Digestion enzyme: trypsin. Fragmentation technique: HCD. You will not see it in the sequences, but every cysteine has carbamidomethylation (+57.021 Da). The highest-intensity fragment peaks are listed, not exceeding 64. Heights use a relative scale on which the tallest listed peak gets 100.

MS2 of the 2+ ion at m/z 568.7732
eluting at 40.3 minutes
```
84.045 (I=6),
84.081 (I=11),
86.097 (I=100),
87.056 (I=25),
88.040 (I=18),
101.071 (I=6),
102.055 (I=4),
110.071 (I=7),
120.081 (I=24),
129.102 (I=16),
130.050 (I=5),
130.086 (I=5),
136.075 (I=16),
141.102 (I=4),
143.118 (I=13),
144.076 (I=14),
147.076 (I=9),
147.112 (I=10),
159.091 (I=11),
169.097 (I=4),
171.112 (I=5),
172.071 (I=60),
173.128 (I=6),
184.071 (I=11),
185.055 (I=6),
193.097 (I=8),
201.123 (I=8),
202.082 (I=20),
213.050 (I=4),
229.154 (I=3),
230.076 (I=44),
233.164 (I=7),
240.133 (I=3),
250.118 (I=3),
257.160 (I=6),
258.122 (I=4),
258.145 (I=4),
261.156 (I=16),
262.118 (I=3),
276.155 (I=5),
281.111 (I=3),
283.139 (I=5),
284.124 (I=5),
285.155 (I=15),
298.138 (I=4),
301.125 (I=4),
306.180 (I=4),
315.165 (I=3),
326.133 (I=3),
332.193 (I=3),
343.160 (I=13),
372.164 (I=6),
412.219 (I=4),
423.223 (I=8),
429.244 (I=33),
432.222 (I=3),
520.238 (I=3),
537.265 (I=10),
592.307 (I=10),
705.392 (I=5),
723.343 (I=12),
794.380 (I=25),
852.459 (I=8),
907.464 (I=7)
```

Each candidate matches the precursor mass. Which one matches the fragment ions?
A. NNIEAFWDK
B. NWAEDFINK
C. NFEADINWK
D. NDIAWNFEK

D

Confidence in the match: 99%
Annotation: imm(E-18) 84.05; imm(K-17) 84.08; imm(L/I) 86.10; a(1) 87.06; imm(D) 88.04; imm(E) 102.06; imm(F) 120.08; y(1)-18 129.10; y(1)-17 130.09; y(1) 147.11; imm(W) 159.09; a(2) 202.08; b(2)-17 213.05; b(2) 230.08; int AW 258.12; y(2)-18 258.15; int NF 262.12; y(2) 276.16; a(3) 315.17; b(3)-17 326.13; b(3) 343.16; int AWN 372.16; y(3) 423.22; y(4)-17 520.24; y(4) 537.27; y(5) 723.34; y(6) 794.38; y(7) 907.46